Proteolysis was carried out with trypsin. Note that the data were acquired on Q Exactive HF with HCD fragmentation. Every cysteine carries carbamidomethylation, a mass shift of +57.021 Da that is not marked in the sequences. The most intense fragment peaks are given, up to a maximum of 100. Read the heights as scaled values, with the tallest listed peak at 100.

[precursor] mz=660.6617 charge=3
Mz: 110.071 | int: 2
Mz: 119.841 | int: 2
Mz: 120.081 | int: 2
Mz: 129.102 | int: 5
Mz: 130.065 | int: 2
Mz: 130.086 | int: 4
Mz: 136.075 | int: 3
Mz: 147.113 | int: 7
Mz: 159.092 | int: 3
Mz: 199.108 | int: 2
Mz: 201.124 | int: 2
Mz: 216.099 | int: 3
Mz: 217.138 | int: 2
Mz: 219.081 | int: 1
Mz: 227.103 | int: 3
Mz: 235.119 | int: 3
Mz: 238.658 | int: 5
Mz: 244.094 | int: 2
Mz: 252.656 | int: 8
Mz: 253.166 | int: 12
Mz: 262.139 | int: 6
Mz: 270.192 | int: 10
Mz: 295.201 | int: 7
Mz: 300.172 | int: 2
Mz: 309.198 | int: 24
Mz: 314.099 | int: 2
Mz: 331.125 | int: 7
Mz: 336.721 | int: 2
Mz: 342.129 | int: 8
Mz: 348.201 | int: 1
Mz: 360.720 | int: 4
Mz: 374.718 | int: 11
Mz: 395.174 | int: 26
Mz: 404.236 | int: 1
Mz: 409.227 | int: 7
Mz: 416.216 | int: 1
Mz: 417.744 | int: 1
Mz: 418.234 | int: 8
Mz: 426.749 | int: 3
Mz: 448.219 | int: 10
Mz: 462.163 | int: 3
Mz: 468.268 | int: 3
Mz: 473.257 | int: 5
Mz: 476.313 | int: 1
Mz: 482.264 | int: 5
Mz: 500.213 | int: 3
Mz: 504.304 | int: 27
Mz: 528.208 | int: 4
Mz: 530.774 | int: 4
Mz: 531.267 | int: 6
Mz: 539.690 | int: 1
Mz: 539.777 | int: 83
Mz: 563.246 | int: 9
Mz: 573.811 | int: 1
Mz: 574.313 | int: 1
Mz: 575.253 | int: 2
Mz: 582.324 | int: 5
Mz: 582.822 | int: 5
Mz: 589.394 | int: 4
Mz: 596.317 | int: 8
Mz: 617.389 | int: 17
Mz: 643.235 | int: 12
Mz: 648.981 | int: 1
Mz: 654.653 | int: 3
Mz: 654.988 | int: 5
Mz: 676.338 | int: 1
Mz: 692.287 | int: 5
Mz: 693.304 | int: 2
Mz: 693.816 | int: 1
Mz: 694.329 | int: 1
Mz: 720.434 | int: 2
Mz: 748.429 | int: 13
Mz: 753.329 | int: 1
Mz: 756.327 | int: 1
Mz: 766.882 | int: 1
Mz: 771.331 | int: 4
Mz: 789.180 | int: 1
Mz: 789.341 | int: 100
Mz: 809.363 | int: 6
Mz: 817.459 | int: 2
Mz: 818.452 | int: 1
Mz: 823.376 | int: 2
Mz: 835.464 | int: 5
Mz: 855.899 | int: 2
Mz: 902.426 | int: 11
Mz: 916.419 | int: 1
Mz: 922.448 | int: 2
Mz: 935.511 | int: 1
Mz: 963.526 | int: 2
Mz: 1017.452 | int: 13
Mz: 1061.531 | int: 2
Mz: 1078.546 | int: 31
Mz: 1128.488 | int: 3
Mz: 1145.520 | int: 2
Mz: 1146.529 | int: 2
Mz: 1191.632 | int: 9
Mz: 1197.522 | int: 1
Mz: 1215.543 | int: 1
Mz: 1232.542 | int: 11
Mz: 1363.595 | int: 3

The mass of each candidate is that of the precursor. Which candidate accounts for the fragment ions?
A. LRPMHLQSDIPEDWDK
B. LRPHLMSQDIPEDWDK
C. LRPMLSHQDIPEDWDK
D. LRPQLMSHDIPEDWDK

Chosen: B (LRPHLMSQDIPEDWDK).

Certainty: confident
Interpreted peaks: y1 = 147.113, y2 = 262.139, y3 = 448.219, y4 = 563.246, y5 = 692.287, y6 = 789.341, y6^2 = 395.174, y7 = 902.426, y8 = 1017.452, y9 = 1145.520, y10 = 1232.542, y11 = 1363.595, y14^2 = 855.899, b2 = 270.192, b4 = 504.304, b4^2 = 252.656, b5 = 617.389, b5^2 = 309.198, b6 = 748.429, b6^2 = 374.718, b7 = 835.464, b7^2 = 418.234, b8 = 963.526, b8^2 = 482.264, b9 = 1078.546, b9^2 = 539.777, b10 = 1191.632, b10^2 = 596.317, b13^2 = 766.882, y1-H2O = 129.102, y1-NH3 = 130.086, y3-NH3^2 = 216.099, y6-H2O = 771.331, y9-NH3 = 1128.488, b2-NH3 = 253.166, b7-H2O^2 = 409.227, b8-H2O^2 = 473.257, b9-H2O^2 = 530.774, b9-NH3^2 = 531.267, a5 = 589.394, a6 = 720.434, parent-H2O^3 = 654.653, parent-NH3^3 = 654.988, internal PE-CO = 199.108, internal MS = 219.081, internal PE = 227.103, internal PH = 235.119, internal QD = 244.094, internal SQD = 331.125, internal PED = 342.129, internal PHL = 348.201, internal MSQD = 462.163, internal PEDW = 528.208, internal PEDWD = 643.235, internal PHLMSQ = 694.329, imm. H = 110.071, imm. W = 159.092, y9 M+1 = 1146.529